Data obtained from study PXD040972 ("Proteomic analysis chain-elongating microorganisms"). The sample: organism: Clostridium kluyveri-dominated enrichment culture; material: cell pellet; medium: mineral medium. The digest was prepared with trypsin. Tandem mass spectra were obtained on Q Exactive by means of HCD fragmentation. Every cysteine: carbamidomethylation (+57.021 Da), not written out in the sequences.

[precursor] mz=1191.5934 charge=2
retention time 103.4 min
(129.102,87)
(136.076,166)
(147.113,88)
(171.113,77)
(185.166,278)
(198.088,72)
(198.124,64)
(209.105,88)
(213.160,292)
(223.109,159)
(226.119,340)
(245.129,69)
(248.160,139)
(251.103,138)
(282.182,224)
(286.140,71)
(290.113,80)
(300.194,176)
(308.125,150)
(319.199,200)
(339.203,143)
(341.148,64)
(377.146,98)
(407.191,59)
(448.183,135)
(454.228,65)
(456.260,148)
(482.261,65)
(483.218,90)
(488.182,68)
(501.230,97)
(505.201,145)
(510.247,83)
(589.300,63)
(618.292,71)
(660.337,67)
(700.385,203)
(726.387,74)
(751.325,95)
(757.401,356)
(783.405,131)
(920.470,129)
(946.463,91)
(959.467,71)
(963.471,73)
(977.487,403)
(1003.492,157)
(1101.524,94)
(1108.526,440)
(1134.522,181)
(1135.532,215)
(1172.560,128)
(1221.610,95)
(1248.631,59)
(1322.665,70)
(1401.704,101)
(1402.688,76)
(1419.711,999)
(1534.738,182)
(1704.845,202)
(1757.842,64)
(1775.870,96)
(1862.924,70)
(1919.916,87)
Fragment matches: {"y1-H2O": 129.102, "Y immonium": 136.076, "y1": 147.113, "internal GL": 171.113, "a2": 185.166, "internal HA": 209.105, "b2": 213.160, "internal SY-CO": 223.109, "internal PF": 245.129, "y2": 248.160, "internal SY": 251.103, "b3-H2O": 282.182, "internal GLD": 286.140, "internal SYG-H2O": 290.113, "b3": 300.194, "internal SYG": 308.125, "y3": 319.199, "internal VSYG": 407.191, "y4": 456.260, "b6-H2O": 589.300, "b7-H2O": 660.337, "y6": 700.385, "y7": 757.401, "y8": 920.470, "y9-H2O": 959.467, "b10": 963.471, "y9": 977.487, "y10": 1108.526, "y11": 1221.610, "y12": 1322.665, "y13-H2O": 1401.704, "y13-NH3": 1402.688, "y13": 1419.711, "y14": 1534.738, "y16": 1704.845, "y17-H2O": 1757.842, "y17": 1775.870, "y18": 1862.924, "y19": 1919.916}
Peptide: IVSYGSAGLDPTIMGYGPFHATK (99%)
Formula: C109H164N26O32S | Matched intensity: 70% | Backbone bonds with an ion: 19 of 22 | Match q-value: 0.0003 | Precursor neutral mass: 2381.172 Da